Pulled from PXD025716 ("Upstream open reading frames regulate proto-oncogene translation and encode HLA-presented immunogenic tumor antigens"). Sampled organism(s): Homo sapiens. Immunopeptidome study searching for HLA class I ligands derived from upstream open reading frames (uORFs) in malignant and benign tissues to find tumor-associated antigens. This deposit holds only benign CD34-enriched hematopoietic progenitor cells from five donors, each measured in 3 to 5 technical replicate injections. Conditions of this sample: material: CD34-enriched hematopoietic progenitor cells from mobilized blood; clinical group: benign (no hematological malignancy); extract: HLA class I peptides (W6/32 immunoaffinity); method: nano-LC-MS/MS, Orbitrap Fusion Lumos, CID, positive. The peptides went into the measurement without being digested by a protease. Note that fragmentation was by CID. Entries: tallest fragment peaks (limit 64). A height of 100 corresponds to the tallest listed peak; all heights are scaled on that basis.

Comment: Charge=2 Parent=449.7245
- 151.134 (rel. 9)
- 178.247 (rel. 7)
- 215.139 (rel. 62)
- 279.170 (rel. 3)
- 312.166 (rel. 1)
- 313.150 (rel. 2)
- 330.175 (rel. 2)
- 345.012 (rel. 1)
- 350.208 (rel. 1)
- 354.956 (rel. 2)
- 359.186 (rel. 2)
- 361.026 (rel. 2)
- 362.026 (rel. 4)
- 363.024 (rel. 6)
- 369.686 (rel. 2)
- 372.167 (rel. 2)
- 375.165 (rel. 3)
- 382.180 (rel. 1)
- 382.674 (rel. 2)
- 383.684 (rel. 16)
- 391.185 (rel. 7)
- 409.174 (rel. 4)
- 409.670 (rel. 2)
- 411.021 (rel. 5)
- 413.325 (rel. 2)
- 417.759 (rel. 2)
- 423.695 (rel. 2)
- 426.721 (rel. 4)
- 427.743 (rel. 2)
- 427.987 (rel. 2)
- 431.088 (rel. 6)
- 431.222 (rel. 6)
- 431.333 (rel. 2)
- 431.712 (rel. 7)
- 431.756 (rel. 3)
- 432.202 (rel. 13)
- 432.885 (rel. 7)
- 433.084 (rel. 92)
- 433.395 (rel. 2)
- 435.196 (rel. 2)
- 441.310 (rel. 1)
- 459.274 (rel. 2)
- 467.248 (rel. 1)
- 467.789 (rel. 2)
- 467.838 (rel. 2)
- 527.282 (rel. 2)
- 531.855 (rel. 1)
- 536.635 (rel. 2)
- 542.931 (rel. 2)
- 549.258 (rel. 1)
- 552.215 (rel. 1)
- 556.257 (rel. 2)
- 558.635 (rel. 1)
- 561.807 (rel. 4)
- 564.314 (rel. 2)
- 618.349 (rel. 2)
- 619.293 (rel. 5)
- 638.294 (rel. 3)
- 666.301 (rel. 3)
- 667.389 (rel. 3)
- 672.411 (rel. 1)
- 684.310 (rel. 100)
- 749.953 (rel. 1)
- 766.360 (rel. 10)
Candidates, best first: {"AHYPSQPV": "high, 95%"}
Modifications: none | Error: -0.0 ppm | Explained intensity: 40% | Bond coverage: 3 of 7 | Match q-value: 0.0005 | Neutral mass: 897.434 Da
Explained peaks: 215.139 (y2), 527.282 (y5), 372.167 (b3), 684.310 (b6), 391.185 (b7^2+), 666.301 (b6-H2O), 382.180 (b7-H2O^2+), 382.674 (b7-NH3^2+), 313.150 (PSQ internal)